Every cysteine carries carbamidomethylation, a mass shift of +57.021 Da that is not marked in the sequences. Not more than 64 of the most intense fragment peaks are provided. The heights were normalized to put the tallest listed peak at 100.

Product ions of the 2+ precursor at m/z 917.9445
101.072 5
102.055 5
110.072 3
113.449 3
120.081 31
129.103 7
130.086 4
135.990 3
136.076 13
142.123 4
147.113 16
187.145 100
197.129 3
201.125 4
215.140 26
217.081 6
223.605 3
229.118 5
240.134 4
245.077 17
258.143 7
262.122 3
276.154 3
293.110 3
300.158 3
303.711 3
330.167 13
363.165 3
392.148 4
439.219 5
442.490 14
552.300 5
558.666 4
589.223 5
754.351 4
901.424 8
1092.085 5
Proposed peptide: TIDEFNTIFSDIYEK (confidence 99%)
Mods: none
Chemical formula: C84H123N17O29
Calculated monoisotopic mass: 1833.8673 Da
Precursor mass error: +3.9 ppm
Bonds covered: 8 of 14
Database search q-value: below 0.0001
Protein: DNA replication and repair protein RecF (recF, A0AAE6IR10)
Location: 192-206
Precursor neutral mass: 1833.874 Da
Residues the ladder does not order: T1-I2, E4-I8, S10-D11
Assigned peaks: 147.113: y1, 276.154: y2, 439.219: y3, 552.300: y4, 754.351: y6, 901.424: y7, 215.140: b2, 330.167: b3, 129.103: y1-18, 130.086: y1-17, 258.143: y2-18, 197.129: b2-18, 187.145: a2, 201.125: int ID-28, 217.081: int DE-28, 229.118: int ID, 245.077: int DE, 363.165: int FNT, 392.148: int DEF, 102.055: Imm-E, 120.081: Imm-F, 136.076: Imm-Y

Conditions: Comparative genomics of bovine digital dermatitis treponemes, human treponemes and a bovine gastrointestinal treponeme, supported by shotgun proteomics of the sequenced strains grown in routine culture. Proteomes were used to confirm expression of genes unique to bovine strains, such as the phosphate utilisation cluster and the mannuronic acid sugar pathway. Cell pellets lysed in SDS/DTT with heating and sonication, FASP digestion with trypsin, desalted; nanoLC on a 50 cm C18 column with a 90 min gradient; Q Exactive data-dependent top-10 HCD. Recorded for this sample: material: cell pellet. The protein sample was treated with trypsin for digestion. Tandem mass spectra were obtained on Q Exactive.